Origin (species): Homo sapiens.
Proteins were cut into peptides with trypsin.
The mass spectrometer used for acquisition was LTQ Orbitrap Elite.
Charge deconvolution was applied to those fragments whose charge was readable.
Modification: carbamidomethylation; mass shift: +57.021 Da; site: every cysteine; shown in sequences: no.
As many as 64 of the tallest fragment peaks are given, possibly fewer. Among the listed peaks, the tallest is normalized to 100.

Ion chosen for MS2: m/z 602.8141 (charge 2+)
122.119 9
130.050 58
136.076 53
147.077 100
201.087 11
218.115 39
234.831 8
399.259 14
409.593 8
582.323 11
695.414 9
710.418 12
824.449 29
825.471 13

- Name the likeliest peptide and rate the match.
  {"NPISGLLEYAQ": "99%"}

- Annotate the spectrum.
  147.077: y1, 218.115: y2, 582.323: b6, 695.414: b7, 824.449: b8, 130.050: y1-NH3, 201.087: y2-NH3, 136.076: imm(Y)

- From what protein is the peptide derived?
  Double-stranded RNA-specific adenosine deaminase (ADAR, P55265), residues 503 to 513.

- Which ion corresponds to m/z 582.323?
  What appears at m/z 582.323 is b6, namely the first 6 residues (NPISGL), charge 1+.

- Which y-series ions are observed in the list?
  y1 and y2.

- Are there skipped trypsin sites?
  There are none.